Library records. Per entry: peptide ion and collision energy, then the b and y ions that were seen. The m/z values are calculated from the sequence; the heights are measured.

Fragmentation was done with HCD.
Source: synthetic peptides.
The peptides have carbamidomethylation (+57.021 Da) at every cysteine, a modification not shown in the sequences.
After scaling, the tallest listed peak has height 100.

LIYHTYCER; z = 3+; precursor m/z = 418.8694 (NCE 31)
175.119 20 y1
227.175 4 b2
304.162 26 y2
396.208 3 b6^2
433.185 59 y6^2
464.192 13 y3
514.716 17 y7^2
571.258 7 y8^2
627.255 33 y4
728.303 100 y5
865.362 21 y6
1028.425 3 y7

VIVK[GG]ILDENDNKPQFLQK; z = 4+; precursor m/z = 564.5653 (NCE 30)
147.113 20 y1
213.160 69 b2
268.166 2 y4^2
275.171 16 y2
277.687 1 b4^2
312.228 5 b3
334.229 2 b5^2
380.721 9 y6^2
388.255 12 y3
444.769 5 y7^2
501.790 17 y8^2
530.270 1 y13^3
535.324 10 y4
554.366 5 b4
559.304 11 y9^2
616.325 28 y10^2
648.678 35 y15^3
663.382 8 y5
667.450 7 b5
680.846 24 y11^2
681.701 100 y16^3
719.395 9 y17^3
738.360 59 y12^2
760.435 80 y6
780.534 1 b6
794.902 51 y13^2
851.444 65 y14^2
888.530 5 y7
972.513 15 y15^2
1002.573 5 y8
1022.047 1 y16^2
1117.600 2 y9
1231.643 2 y10

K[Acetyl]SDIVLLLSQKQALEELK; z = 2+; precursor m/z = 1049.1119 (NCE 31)
147.113 15 y1
258.145 28 b2
260.197 25 y2
373.172 92 b3
389.239 13 y3
486.256 65 b4
518.282 19 y4
570.337 3 b10^2
585.324 53 b5
631.366 13 y5
698.408 57 b6
702.403 22 y6
756.953 12 y13^2
806.488 5 y14^2
811.492 35 b7
830.462 24 y7
863.030 11 y15^2
924.576 12 b8
958.557 32 y8
964.059 5 y17^2
1086.615 16 y9
1173.647 100 y10
1286.731 88 y11
1399.816 64 y12
1466.858 8 b13
1512.900 65 y13
1611.968 28 y14